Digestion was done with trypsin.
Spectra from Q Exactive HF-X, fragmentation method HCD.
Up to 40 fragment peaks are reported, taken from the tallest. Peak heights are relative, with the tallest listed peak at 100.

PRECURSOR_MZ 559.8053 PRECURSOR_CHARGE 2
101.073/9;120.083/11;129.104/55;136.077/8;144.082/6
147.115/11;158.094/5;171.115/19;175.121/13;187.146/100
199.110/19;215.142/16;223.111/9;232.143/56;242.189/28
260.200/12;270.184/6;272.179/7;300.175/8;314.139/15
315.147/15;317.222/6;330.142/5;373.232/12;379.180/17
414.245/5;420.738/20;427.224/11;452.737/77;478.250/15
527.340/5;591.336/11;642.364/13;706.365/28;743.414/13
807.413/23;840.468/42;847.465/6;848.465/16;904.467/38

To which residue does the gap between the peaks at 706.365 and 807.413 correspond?
The gap is 101.048, which matches threonine (T), residue mass 101.048.

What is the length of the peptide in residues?
A total of 10 residues.

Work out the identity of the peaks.
158.094 = y1-NH3, 171.115 = PT-CO internal, 175.121 = y1, 187.146 = a2, 199.110 = PT internal, 215.142 = b2, 270.184 = LVG internal, 314.139 = PTD internal, 379.180 = y3, 420.738 = y8-CH4SO(2+), 427.224 = IPTD internal, 452.737 = y8(2+), 478.250 = y4, 527.340 = y5-CH4SO, 591.336 = y5, 642.364 = y6-CH4SO, 706.365 = y6, 743.414 = y7-CH4SO, 807.413 = y7, 840.468 = y8-CH4SO, 904.467 = y8

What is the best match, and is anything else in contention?
TIPTDLVGM(+15.99)R 0.99